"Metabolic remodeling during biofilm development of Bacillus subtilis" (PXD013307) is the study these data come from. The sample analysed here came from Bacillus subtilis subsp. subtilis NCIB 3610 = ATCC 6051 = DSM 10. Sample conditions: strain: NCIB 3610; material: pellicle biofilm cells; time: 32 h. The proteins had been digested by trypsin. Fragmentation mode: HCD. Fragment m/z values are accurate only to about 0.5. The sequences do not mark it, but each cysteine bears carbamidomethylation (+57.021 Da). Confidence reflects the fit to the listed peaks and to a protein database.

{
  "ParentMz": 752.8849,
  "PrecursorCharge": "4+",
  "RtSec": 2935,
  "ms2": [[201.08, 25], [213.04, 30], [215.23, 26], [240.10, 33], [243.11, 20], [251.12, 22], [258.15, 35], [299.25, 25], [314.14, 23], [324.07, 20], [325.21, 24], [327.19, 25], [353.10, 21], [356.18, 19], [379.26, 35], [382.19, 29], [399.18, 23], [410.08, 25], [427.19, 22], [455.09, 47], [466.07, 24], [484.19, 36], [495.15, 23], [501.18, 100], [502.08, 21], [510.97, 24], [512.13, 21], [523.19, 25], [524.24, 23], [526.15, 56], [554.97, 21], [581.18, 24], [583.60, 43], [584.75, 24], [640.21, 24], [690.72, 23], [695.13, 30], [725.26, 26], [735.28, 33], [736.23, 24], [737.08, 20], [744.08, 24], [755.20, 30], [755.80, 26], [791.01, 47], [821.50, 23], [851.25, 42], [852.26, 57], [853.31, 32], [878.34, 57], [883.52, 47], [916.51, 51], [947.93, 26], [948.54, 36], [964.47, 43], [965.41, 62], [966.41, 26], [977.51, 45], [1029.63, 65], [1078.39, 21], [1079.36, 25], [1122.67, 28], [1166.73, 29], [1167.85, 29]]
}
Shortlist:
1. IGSISGSYWYENAAETIHISSLKPGTAR (99%)
Modifications: none; Theoretical neutral mass: 3007.5039 Da; Error: +2.2 ppm; Explained intensity: 28%; Backbone bonds with an ion: 11 of 27; From protein: Uncharacterized protein YbbA (ybbA, P55192); Protein's organism: Bacillus subtilis; Precursor neutral mass: 3007.510 Da; Order taken from the database: I1-S3, I4-S5, G6-Y8, W9-Y10, N12-A13, E15-I17, S20-K23, P24-R28
Assignments: {"501.18": "y_5", "251.12": "y_5++", "916.51": "y_9", "1029.63": "y_10 +I", "1166.73": "y_11 +H", "755.80": "y_14++ +ETI", "791.01": "y_15++ +A", "883.52": "y_17++ +NA", "947.93": "y_18++ +E", "1122.67": "y_20++ +WY", "851.25": "y_23+++ +GSY", "258.15": "b_3 +IGS", "240.10": "b_3-H2O", "502.08": "y_5 M+1"}